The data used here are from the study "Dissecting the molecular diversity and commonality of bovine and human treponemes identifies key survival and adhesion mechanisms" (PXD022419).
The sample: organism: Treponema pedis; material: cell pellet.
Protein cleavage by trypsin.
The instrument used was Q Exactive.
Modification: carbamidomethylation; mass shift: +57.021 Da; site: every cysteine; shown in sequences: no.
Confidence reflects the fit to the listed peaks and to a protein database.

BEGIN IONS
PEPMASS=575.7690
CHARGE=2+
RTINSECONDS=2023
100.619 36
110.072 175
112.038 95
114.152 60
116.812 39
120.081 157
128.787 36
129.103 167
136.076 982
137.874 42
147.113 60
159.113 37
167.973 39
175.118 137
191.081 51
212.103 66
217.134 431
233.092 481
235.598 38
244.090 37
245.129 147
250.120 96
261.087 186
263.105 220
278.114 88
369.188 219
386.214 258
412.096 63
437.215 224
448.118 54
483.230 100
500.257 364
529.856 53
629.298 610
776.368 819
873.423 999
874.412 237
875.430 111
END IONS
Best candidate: YNPFENPNR
ID confidence: very high, 99%
Calculated monoisotopic mass: 1149.5203 Da | Cleavages seen: 6 of 8 | Protein match: peptidoglycan glycosyltransferase (TPE_2231, S5ZWE5) | Residues: 222-230
Peaks accounted for:
- immonium F, 120.081
- immonium Y, 136.076
- y1, 175.118
- internal NP, 212.103
- internal PF-CO, 217.134
- internal PF, 245.129
- a2, 250.120
- b2-NH3, 261.087
- b2, 278.114
- y3-NH3, 369.188
- y3, 386.214
- y7²⁺, 437.215
- y4-NH3, 483.230
- y4, 500.257
- y5, 629.298
- y6, 776.368
- y7, 873.423